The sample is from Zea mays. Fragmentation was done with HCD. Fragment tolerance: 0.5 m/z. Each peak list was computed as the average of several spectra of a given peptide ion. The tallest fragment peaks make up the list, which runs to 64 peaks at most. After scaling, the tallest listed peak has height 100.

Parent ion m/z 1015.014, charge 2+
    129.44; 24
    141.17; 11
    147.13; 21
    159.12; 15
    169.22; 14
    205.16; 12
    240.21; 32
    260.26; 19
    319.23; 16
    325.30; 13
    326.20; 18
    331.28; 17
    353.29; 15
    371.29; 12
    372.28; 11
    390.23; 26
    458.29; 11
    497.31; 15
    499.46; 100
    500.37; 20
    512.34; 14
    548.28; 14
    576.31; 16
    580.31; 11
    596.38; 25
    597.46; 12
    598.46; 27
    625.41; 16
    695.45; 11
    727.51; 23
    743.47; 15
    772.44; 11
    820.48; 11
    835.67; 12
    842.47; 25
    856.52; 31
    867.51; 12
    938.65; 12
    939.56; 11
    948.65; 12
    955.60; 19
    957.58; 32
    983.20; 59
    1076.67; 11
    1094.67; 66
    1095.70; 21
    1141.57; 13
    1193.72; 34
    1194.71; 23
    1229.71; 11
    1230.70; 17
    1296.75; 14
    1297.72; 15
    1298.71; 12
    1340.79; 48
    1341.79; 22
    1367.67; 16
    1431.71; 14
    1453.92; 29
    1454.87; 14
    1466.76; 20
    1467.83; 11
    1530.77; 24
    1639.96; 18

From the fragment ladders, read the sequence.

Precursor m/z = 1015.014, charge = 2+, neutral mass = 2028.013 Da.

Reading from the C-terminal end, the y series starts at water plus a proton (19.018):
y1 147.13: +128.11 = K/Q
y2 260.26: +113.13 = L/I
y3 331.28: +71.02 = A
y5 499.46: +168.18 = a gap that fits A + P (order open)
y6 598.46: +99.00 = V
y7 727.51: +129.05 = E
y8 856.52: +129.01 = E
y9 957.58: +101.06 = T
y10 1094.67: +137.09 = H
y11 1193.72: +99.05 = V
y12 1340.79: +147.07 = F
y13 1453.92: +113.13 = L/I
y14 1639.96: +186.04 = W
MH+ exceeds the last y ion by 389.06, corresponding to a stretch that the mass alone does not identify

b ions, from the N-terminus, starting at a proton (1.007):
b2 205.16: +204.15 = a gap that fits C + T, or F + G, or G + M(+15.99) (order open)
b3 319.23: +114.07 = N
b4 390.23: +71.00 = A
b5 576.31: +186.08 = W
b ion 1431.71: +855.40 = a stretch that the mass alone does not identify
b ion 1530.77: +99.06 = V

From these steps alone: [gap 204.15]NAWLFVHTEEV[gap 168.18]AL(K/Q). Leu and Ile weigh the same, so both are written L.

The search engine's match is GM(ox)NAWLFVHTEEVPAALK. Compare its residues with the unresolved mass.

- GM(ox): calculated 204.057, observed 204.15
- PA: calculated 168.090, observed 168.18
Calculated mass 2028.014 Da; observed 2028.013 Da.

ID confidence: secure, 99%
Interpreted peaks:
y5 499.46
y10 1094.67
y12 1340.79
y11 1193.72
y9 957.58
y8 856.52
y13 1453.92
y6 598.46
b4 390.23
b13 1530.77
y11 M+1 1194.71
y7 727.51
y12 M+1 1341.79
y1 147.13
y10 M+1 1095.70
y5 M+1 500.37
y2 260.26
y14 1639.96
y3 331.28
b3 319.23
b5 576.31
immonium W 159.12
y13 M+1 1454.87
a5 548.28
b12 1431.71
b2 205.16
y14++ 820.48
y10-H2O 1076.67